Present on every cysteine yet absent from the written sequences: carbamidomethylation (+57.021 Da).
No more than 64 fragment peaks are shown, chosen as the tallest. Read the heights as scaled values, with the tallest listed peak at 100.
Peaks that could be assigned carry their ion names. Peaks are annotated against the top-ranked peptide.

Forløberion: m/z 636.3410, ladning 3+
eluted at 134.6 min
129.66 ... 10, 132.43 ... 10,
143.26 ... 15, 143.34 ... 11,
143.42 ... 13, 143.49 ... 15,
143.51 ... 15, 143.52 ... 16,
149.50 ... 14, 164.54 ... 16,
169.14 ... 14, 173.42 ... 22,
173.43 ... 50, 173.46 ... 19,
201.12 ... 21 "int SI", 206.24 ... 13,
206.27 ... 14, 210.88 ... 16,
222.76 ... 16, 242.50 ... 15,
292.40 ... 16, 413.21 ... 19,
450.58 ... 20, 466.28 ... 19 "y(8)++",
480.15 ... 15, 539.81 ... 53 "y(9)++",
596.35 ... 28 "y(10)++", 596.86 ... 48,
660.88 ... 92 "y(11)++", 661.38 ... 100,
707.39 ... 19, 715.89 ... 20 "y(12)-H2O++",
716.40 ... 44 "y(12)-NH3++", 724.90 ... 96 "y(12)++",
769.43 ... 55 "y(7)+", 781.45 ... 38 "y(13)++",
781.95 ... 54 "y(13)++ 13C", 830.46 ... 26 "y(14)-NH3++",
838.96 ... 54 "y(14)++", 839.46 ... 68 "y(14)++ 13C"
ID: ETDLQELFR[Label:13C(6)]PFGSISR[Label:13C(6)] - 99%
Modified residues: a heavy SILAC label on R9 and a heavy SILAC label on R16; Monoisotopic mass: 1905.9987 Da; Bond coverage: 8 of 15

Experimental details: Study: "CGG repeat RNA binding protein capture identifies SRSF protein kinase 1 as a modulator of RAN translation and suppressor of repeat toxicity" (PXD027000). Organism of origin: Homo sapiens. Sample details: strain: HEK293T; material: cells; extract: FLAG pull-down of PP7-tagged RNA. Proteins were digested with trypsin. How were the spectra acquired? On Orbitrap Fusion, using HCD.